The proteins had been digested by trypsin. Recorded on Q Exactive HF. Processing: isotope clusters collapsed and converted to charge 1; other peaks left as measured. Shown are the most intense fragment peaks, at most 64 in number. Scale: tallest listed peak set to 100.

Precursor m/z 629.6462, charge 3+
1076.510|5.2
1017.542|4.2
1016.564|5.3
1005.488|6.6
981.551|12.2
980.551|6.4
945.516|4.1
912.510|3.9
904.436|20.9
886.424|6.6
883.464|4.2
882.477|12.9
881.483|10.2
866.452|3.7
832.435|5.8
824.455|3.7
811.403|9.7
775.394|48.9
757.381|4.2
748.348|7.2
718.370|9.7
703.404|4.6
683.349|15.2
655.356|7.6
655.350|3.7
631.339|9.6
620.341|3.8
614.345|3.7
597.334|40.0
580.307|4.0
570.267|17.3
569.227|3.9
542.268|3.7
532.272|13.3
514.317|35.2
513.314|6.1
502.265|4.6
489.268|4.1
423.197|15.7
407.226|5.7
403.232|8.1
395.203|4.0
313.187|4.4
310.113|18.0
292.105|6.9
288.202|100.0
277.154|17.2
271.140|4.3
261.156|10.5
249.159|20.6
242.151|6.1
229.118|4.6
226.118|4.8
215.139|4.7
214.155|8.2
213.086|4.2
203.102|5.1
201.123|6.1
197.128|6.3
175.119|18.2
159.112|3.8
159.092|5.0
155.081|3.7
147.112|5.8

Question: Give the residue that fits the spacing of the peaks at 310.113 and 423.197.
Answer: Peak-to-peak difference 113.084; matches leucine or isoleucine (L/I), residue mass 113.084.

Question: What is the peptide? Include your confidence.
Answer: GDHIFLQATEGSVEDIR
Est. probability: 99%
Competing matches: none

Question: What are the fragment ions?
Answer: y1 (175.12) | internal-VE-CO (201.12) | internal-LQ-CO (214.16) | internal-VE (229.12) | internal-LQ (242.15) | y2 (288.20) | b3-H2O (292.11) | b3 (310.11) | internal-LQA (313.19) | a4 (395.20) | y3 (403.23) | b4 (423.20) | y4 (532.27) | a5 (542.27) | b5 (570.27) | y5 (631.34) | a6 (655.36) | b6 (683.35) | y6 (718.37) | y7-H2O (757.38) | y7 (775.39) | b7 (811.40) | y8-H2O (886.42) | y8 (904.44) | y9 (1005.49) | y10 (1076.51)

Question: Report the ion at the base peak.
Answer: At m/z 288.202 the ion is y2, which denotes the last 2 residues (IR), charge 1+.

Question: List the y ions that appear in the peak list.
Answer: y1, y2, y3, y4, y5, y6, y7, y8, y9 and y10.